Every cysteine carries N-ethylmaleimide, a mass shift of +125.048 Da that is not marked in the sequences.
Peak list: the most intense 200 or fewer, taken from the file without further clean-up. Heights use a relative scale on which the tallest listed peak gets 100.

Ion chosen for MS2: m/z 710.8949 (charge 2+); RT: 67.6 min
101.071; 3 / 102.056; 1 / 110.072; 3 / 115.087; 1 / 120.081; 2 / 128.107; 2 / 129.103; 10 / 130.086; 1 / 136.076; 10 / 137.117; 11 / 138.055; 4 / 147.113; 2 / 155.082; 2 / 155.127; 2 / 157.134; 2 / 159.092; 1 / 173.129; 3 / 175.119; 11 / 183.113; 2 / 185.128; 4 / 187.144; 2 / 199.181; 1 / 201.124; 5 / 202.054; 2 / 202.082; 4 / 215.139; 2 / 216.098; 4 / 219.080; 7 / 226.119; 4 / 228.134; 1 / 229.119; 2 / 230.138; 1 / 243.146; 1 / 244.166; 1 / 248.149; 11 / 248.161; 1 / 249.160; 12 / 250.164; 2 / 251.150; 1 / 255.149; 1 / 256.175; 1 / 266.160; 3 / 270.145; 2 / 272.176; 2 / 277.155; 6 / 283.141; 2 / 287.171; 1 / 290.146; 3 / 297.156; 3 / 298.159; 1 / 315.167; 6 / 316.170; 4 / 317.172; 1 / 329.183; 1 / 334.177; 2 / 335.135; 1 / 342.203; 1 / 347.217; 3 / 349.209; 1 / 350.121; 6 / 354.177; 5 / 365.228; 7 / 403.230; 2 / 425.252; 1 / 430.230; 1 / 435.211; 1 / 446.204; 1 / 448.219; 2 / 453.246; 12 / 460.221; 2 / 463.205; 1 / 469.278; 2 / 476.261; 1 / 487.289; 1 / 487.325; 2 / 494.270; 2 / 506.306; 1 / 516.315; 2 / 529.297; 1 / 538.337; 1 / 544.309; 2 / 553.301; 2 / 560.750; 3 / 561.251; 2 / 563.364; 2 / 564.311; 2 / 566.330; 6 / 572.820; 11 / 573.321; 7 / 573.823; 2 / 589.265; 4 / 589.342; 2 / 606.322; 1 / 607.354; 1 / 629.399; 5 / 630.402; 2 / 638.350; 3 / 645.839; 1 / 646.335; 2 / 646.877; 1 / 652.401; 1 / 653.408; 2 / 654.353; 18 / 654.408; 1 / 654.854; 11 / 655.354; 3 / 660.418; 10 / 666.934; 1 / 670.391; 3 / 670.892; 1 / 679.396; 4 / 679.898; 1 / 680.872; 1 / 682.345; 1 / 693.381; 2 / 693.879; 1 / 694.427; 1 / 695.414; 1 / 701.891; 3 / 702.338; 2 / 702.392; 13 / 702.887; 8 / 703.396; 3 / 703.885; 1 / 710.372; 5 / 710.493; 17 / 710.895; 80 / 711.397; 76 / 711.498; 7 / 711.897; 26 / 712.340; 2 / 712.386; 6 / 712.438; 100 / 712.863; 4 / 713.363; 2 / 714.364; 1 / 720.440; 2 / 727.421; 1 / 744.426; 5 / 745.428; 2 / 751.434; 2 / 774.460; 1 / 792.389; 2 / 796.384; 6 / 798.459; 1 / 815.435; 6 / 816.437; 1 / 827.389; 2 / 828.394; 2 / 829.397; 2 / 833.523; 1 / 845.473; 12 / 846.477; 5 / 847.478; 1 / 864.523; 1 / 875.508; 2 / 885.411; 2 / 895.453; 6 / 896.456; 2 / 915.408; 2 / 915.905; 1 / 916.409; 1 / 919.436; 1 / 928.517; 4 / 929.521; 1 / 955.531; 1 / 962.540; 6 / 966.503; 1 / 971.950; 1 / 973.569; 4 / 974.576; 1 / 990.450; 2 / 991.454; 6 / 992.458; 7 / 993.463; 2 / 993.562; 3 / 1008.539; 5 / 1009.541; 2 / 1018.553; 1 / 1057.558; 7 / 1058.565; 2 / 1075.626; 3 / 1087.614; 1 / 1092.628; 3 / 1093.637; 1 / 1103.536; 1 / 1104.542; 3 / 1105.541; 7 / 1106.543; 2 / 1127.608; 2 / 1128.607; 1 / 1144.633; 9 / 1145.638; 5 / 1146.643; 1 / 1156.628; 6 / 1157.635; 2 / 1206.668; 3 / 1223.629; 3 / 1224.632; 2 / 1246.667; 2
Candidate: IYGNKTDLLIDR
Confidence in the match: very high
Close rivals: none close
Calculated monoisotopic mass: 1419.7722 Da | Error: +2.2 ppm | Bond coverage: 11 of 11 | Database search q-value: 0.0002 | Protein: Ethanolamine kinase (eas, P54352) | Position in protein: 231-242 | Species: Drosophila melanogaster | Neutral mass: 1419.775 Da
Explained peaks:
- immonium Y, 136.08
- y1+, 175.12
- a2+, 249.16
- a2+ isotope, 250.16
- b2+, 277.16
- y2+, 290.15
- b3+, 334.18
- internal YGN, 335.14
- internal DLL, 342.20
- y3+, 403.23
- b4+, 448.22
- y8++, 487.29
- y4+, 516.32
- y9++, 544.31
- y10-NH3++, 564.31
- b10++, 566.33
- y10++, 572.82
- y10++ isotope, 573.32
- y10++ 2nd isotope, 573.82
- y5+, 629.40
- y5+ isotope, 630.40
- y11-NH3++, 645.84
- y11-NH3++ isotope, 646.34
- y11++, 654.35
- y11++ isotope, 654.85
- y11++ 2nd isotope, 655.35
- p-H2O++, 701.89
- p++, 710.90
- p++ isotope, 711.40
- p++ 2nd isotope, 711.90
- y6+, 744.43
- y6+ isotope, 745.43
- b7+, 792.39
- y7+, 845.47
- y7+ isotope, 846.48
- y7+ 2nd isotope, 847.48
- y8+, 973.57
- y8+ isotope, 974.58
- b9+, 1018.55
- y9+, 1087.61
- y10-NH3+, 1127.61
- y10-NH3+ isotope, 1128.61
- y10+, 1144.63
- y10+ isotope, 1145.64
- y10+ 2nd isotope, 1146.64
- b11+, 1246.67

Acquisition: Taxonomy: Drosophila melanogaster. Sample details: strain: S2R+; material: cells; silac mix: Hakai knockdown (heavy) vs lacZ control knockdown (light), forward. Proteins were digested with trypsin. MS instrument: Q Exactive Plus | fragmentation: HCD.